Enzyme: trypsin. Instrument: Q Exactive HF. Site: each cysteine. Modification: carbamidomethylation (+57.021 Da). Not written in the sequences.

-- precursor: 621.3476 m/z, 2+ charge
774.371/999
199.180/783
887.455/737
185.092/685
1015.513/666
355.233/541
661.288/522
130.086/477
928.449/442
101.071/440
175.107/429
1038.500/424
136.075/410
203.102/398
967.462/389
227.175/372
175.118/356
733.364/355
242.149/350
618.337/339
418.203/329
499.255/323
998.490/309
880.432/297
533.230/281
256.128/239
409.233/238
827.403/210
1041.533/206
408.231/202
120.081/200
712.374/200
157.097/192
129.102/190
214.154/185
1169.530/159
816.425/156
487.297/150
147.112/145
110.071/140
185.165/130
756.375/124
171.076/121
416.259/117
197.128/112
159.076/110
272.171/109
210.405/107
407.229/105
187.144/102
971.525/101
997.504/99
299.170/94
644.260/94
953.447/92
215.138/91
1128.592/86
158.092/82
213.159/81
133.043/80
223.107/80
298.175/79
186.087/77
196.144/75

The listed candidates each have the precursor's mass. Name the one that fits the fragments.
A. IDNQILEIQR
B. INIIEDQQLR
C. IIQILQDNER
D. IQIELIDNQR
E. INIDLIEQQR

C, namely IIQILQDNER.

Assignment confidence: secure, 99%
Assigned peaks: 175.12: y1, 418.20: y3, 533.23: y4, 661.29: y5, 774.37: y6, 887.46: y7, 1015.51: y8, 1128.59: y9, 227.18: b2, 355.23: b3, 158.09: y1-17, 644.26: y5-17, 997.50: y8-18, 998.49: y8-17, 499.26: y8-18^2, 199.18: a2, 101.07: Imm-Q